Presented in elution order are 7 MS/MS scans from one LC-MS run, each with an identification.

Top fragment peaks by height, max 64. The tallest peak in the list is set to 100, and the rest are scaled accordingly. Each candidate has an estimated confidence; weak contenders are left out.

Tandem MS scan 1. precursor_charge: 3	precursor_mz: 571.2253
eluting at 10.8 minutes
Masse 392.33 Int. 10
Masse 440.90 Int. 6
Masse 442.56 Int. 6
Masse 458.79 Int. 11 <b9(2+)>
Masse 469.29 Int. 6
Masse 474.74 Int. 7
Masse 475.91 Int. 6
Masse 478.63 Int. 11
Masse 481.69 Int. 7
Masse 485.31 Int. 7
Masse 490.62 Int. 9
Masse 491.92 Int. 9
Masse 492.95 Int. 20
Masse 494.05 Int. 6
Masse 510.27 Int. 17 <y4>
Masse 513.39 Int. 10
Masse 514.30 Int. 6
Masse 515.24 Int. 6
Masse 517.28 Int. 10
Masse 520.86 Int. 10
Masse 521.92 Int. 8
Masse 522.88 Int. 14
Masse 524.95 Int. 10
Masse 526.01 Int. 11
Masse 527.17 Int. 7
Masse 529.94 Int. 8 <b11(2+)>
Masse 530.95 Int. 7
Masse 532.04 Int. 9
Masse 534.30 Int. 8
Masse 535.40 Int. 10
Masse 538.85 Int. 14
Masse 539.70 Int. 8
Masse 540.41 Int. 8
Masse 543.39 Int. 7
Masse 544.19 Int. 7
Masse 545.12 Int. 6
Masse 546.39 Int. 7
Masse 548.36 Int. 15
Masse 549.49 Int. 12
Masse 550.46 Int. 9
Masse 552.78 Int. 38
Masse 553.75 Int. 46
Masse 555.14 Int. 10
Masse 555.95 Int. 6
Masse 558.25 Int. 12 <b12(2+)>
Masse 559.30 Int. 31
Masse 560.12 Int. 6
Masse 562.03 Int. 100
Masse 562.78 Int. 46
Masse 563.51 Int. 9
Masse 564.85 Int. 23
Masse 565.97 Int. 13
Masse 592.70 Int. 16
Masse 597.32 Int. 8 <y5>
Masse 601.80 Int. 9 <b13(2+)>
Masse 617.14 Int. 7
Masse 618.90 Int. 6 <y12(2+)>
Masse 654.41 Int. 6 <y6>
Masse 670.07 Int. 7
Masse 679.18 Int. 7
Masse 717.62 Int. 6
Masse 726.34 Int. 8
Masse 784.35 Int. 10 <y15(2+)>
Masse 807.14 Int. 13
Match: GSDTDSEHSAAGSPPC[Carbamidomethyl]H (prob. 0.99)
Mods: carbamidomethylation on C16; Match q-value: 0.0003

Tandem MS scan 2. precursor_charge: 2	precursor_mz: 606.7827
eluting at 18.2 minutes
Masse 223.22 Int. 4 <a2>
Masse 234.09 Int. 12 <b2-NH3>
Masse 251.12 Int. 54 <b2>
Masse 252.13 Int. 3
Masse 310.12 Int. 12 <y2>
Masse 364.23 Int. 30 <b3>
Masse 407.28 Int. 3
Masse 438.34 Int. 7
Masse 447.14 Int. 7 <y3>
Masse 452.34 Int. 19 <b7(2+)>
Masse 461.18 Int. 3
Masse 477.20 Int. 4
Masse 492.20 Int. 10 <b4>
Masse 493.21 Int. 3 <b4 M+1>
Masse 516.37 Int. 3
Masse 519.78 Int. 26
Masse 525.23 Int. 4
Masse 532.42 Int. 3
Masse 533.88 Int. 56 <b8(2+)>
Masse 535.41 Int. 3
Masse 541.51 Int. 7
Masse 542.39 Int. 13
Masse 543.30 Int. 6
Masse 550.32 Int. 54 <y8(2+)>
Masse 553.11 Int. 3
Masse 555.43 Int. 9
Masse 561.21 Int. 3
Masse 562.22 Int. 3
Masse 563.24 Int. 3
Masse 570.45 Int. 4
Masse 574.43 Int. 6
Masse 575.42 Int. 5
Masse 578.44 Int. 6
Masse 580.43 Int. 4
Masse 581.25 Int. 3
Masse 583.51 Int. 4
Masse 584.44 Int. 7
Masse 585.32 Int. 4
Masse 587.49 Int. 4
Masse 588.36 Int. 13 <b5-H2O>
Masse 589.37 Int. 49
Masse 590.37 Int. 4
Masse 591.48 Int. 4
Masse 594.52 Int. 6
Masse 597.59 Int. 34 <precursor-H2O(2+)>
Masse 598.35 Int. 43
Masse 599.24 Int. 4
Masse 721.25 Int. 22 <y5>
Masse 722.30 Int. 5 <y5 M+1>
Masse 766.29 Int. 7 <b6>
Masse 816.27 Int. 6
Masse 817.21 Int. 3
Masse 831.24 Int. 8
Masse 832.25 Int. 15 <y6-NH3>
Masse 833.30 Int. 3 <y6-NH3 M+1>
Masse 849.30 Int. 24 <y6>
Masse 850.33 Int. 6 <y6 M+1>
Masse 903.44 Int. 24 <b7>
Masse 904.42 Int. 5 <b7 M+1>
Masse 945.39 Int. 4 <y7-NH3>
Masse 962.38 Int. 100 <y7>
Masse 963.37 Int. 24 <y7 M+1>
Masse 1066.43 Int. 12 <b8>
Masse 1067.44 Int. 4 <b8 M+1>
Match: LHLQNC[Carbamidomethyl]HYQ (prob. 0.99)
Mods: carbamidomethylation on C6; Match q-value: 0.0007

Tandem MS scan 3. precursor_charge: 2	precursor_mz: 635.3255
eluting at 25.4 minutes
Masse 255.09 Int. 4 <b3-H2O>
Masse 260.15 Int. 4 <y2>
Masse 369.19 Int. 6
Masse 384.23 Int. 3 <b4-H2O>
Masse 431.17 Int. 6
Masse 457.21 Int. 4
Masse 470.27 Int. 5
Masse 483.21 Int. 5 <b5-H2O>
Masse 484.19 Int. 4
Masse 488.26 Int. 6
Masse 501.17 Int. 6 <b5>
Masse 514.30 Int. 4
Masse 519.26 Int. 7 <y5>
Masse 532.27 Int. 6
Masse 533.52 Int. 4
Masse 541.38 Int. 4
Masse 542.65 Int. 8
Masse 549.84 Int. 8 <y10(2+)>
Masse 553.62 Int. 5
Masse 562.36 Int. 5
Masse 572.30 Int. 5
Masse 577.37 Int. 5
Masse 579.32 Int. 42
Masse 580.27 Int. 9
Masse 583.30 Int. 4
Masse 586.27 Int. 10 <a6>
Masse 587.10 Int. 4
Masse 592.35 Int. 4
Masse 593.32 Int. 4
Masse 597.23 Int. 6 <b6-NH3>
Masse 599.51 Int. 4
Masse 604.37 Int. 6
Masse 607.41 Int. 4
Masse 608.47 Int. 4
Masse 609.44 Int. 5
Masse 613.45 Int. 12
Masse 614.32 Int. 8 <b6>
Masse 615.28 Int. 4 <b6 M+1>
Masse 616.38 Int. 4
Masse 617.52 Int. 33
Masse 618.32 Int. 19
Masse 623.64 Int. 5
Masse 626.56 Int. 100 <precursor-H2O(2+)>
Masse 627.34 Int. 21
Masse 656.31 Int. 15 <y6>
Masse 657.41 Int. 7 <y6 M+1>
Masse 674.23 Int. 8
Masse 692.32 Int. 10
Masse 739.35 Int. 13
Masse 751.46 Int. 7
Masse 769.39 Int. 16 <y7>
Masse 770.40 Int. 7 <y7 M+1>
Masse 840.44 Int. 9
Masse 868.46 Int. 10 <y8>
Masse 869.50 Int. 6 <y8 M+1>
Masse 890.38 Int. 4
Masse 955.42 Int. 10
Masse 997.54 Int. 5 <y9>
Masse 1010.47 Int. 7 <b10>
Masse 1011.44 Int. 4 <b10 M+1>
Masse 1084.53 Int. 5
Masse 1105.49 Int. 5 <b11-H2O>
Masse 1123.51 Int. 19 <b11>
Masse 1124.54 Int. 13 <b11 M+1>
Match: GNTEVIHTGTLQ (prob. 0.99)
Mods: none; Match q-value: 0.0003

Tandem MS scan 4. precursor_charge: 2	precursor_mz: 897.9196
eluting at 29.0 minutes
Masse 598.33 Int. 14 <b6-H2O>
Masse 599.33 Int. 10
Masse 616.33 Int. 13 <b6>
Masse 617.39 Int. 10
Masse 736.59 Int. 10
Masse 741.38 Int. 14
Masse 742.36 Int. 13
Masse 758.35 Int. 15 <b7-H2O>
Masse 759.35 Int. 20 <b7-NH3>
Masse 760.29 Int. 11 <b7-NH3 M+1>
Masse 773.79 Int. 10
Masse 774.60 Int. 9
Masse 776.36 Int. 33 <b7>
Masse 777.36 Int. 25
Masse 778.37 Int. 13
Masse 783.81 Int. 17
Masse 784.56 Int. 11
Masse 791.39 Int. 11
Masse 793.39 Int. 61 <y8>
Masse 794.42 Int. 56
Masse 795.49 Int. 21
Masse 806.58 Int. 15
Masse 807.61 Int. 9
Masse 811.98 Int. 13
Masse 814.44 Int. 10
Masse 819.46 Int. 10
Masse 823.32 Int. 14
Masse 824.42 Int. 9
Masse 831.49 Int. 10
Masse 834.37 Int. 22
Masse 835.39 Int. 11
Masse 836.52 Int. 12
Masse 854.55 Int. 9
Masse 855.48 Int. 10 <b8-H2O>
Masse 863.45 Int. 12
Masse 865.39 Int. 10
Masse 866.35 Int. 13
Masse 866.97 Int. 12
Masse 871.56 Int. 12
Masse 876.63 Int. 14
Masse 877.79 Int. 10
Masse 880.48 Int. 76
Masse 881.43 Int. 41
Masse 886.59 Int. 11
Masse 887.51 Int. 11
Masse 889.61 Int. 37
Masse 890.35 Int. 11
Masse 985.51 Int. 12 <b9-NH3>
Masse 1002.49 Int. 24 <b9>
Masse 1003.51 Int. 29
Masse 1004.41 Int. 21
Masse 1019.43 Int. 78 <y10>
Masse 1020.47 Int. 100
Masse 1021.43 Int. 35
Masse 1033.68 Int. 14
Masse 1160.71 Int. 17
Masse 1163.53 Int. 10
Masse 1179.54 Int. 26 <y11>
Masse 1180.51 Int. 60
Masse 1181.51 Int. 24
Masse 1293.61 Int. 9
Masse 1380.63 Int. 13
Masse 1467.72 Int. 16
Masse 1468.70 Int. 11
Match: TQVSSLC[Carbamidomethyl]PEPPEAGVSH (prob. 0.90)
Mods: carbamidomethylation on C7; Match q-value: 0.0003

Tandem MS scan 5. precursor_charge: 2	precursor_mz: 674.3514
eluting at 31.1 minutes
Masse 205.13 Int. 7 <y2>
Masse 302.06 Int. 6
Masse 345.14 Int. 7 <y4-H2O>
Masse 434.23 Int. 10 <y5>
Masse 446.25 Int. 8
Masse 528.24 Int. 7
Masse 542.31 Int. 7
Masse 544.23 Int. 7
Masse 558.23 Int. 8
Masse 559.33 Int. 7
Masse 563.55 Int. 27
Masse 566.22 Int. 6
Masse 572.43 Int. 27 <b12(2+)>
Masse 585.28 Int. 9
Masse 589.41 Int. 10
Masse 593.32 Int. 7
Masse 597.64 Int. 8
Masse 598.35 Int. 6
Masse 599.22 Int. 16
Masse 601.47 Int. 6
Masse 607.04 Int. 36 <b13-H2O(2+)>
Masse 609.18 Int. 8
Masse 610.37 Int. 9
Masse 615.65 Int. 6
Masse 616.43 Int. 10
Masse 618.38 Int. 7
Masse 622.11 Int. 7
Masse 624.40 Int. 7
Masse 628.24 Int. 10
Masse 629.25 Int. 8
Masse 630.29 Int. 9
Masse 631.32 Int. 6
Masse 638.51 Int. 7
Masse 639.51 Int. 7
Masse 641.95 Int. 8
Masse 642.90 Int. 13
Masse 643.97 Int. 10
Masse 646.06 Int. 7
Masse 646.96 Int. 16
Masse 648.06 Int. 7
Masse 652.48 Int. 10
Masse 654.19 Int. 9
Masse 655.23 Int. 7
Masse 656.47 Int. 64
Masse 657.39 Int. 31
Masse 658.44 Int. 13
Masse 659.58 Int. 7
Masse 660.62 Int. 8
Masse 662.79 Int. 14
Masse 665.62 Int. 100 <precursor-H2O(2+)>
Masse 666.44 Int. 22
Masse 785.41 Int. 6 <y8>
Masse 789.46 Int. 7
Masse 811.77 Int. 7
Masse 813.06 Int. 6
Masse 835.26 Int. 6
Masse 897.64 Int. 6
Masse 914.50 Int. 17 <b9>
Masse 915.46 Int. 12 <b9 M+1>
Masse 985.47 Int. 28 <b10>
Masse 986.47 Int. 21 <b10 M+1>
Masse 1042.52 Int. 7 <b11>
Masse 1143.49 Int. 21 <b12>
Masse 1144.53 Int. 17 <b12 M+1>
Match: ASVYAAHTLAGTSV (prob. 0.99)
Mods: none; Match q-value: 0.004

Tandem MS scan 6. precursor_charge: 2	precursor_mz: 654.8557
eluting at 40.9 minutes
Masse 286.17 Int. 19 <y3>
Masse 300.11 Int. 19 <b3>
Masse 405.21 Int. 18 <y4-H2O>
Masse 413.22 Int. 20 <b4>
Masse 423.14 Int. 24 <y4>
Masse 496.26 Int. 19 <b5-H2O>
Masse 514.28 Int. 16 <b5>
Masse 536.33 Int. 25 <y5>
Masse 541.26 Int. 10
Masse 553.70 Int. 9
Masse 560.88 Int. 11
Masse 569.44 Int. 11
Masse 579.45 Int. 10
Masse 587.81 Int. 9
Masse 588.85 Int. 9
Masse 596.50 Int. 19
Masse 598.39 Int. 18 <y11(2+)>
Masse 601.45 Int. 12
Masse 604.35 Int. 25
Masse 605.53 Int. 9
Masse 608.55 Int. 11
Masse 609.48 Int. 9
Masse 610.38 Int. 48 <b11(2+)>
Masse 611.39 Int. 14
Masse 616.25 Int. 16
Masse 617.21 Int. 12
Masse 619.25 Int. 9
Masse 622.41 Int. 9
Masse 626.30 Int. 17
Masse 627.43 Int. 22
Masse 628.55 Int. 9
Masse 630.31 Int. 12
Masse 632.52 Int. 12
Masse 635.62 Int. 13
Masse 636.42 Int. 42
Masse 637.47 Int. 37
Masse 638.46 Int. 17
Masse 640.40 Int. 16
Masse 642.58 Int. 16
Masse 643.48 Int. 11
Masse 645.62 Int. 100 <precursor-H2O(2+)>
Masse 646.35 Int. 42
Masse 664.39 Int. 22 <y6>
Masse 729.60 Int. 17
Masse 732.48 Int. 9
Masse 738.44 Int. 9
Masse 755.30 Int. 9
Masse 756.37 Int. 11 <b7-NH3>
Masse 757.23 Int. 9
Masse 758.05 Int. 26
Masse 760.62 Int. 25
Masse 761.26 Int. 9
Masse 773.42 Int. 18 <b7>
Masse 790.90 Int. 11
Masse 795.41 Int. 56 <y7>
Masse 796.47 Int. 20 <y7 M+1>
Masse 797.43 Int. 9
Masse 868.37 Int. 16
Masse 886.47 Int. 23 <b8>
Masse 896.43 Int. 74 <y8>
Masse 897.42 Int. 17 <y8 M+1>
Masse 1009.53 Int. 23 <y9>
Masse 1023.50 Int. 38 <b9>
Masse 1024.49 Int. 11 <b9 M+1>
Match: LGELTMQLHPVA (prob. 0.99)
Mods: none; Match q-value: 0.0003

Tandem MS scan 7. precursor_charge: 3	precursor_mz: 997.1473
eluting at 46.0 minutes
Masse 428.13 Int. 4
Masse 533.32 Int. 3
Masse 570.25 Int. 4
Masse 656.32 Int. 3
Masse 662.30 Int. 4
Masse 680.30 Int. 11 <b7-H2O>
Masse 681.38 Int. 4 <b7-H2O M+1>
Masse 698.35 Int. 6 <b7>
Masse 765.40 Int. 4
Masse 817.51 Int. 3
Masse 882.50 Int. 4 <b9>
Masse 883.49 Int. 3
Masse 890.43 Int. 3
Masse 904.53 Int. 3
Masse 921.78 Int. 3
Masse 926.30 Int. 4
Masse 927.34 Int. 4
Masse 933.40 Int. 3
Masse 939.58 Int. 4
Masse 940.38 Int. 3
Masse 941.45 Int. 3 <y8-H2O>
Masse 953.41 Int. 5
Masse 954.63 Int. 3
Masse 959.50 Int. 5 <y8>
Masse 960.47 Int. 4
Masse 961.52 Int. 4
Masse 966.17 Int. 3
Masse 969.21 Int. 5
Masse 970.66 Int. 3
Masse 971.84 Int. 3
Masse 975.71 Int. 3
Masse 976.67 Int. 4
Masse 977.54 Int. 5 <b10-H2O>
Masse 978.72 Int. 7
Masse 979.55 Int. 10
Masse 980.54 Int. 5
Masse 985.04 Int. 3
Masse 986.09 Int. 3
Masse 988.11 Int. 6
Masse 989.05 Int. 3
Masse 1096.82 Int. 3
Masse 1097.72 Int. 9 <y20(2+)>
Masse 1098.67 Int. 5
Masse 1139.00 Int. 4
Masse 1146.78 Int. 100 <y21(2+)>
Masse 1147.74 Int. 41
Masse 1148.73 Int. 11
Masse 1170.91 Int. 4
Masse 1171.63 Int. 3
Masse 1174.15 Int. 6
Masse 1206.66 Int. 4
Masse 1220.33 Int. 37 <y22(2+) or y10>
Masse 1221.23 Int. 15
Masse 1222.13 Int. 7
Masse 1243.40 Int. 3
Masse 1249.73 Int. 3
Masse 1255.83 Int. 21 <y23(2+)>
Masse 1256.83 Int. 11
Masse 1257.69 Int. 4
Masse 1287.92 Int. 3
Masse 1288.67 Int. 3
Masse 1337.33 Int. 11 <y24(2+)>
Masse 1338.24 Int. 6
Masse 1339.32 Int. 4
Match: GTSAYAFPSLGPVALAEHTC[Carbamidomethyl]PC[Carbamidomethyl]GEVLER (prob. 0.90)
Mods: carbamidomethylation on C20 and carbamidomethylation on C22; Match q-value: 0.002

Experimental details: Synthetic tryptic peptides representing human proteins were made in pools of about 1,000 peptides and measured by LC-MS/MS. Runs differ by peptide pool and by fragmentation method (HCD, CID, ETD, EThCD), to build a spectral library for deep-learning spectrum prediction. Sample details: run type: standard; material: synthetic tryptic peptide pool. Which instrument and fragmentation? Orbitrap Fusion ETD and CID. Fragment masses are of low resolution, good to about 0.5 m/z. Origin: chemical peptide synthesis.